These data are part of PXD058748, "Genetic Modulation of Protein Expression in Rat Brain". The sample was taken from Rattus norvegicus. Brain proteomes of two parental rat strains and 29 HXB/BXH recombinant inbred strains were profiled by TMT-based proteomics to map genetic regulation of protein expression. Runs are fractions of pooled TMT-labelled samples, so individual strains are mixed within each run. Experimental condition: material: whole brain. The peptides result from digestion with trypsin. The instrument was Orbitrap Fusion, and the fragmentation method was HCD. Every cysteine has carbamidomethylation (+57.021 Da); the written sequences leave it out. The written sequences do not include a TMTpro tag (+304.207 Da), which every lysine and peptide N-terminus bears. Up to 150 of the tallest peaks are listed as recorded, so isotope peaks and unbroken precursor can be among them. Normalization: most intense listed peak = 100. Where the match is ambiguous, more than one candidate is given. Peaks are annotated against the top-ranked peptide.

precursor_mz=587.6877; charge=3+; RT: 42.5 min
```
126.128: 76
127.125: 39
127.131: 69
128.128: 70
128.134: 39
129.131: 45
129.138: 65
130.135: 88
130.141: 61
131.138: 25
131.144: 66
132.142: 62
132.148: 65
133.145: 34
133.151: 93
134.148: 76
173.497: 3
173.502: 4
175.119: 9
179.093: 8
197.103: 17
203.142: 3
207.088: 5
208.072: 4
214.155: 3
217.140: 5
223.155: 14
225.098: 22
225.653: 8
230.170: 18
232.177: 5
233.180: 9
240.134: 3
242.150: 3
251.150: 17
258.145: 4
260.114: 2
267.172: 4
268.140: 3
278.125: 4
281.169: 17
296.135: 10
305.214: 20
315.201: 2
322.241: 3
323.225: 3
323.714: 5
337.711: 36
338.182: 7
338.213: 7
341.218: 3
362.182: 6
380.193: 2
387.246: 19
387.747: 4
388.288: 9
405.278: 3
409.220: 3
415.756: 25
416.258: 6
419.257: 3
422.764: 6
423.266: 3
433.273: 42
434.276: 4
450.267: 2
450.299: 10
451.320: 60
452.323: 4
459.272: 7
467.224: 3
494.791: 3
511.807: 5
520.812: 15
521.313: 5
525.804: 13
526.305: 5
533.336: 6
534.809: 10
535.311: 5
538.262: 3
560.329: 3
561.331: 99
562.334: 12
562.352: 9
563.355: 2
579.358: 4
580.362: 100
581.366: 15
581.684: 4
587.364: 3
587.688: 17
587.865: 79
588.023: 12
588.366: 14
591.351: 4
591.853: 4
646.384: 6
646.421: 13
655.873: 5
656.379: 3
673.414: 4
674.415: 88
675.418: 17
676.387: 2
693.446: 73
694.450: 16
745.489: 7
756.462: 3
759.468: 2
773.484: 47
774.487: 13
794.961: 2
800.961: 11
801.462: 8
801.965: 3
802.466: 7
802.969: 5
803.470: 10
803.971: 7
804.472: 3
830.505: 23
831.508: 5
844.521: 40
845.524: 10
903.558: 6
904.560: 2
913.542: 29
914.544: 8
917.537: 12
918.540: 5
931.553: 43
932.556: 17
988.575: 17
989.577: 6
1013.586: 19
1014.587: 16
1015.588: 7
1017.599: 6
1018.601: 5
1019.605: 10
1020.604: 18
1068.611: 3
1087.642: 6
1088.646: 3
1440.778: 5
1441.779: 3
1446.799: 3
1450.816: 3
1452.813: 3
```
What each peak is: 451.320: y1 +K, 580.362: y2 +E, 693.446: y3 +L, 830.505: y4 +H, 415.756: y4^2, 917.537: y5 +S, 459.272: y5^2, 988.575: y6 +A, 494.791: y6^2, 1087.642: y7 +V, 433.273: b1 +Q, 561.331: b2 +Q, 674.415: b3 +L, 773.484: b4 +V, 844.521: b5 +A, 931.553: b6 +S, 1068.611: b7 +H, 534.809: b7^2, 591.351: b8^2 +L, 655.873: b9^2 +E, 562.352: y2-H2O, 450.267: y5-H2O^2, 756.462: b4-NH3, 913.542: b6-H2O, 525.804: b7-H2O^2, 405.278: a1, 533.336: a2, 646.421: a3, 745.489: a4, 903.558: a6, 581.684: precursor-H2O^3, 587.688: precursor^3, 197.103: SH-CO internal, 207.088: SH-H2O internal, 214.155: QL-CO internal, 223.155: HL-CO internal, 225.098: SH internal, 240.134: VAS-H2O internal, 242.150: QL internal, 251.150: HL internal, 258.145: VAS internal, 278.125: ASH-H2O internal, 296.135: ASH internal, 338.182: SHL internal, 341.218: QLV internal, 362.182: HLE-H2O internal, 380.193: HLE internal, 409.220: ASHL internal, 467.224: SHLE internal, 305.214: whole tag, 126.128: reporter ion, 127.125: reporter ion, 127.131: reporter ion, 128.128: reporter ion, 128.134: reporter ion, 129.131: reporter ion, 129.138: reporter ion, 130.135: reporter ion, 130.141: reporter ion, 131.138: reporter ion, 131.144: reporter ion, 132.142: reporter ion, 132.148: reporter ion, 133.145: reporter ion, 133.151: reporter ion, 134.148: reporter ion, 416.258: y4^2 iso1, 434.276: b1 iso1, 452.323: y1 iso1, 526.305: b7-H2O^2 iso1, 535.311: b7^2 iso1, 562.334: b2 iso1, 563.355: y2-H2O iso1, 581.366: y2 iso1, 588.023: precursor^3 iso1, 591.853: b8^2 iso1, 656.379: b9^2 iso1, 675.418: b3 iso1, 694.450: y3 iso1, 774.487: b4 iso1, 831.508: y4 iso1, 845.524: b5 iso1, 904.560: a6 iso1, 914.544: b6-H2O iso1, 918.540: y5 iso1, 932.556: b6 iso1, 989.577: y6 iso1, 1088.646: y7 iso1
Plausible peptides:
- QQLVASHLEK, probability 99%
Molecular formula: C66[13C]14H135N17[15N]4O22 | Bonds covered: 9 of 9 | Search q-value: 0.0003 | Species: Rattus norvegicus | Stretches of unproven order: none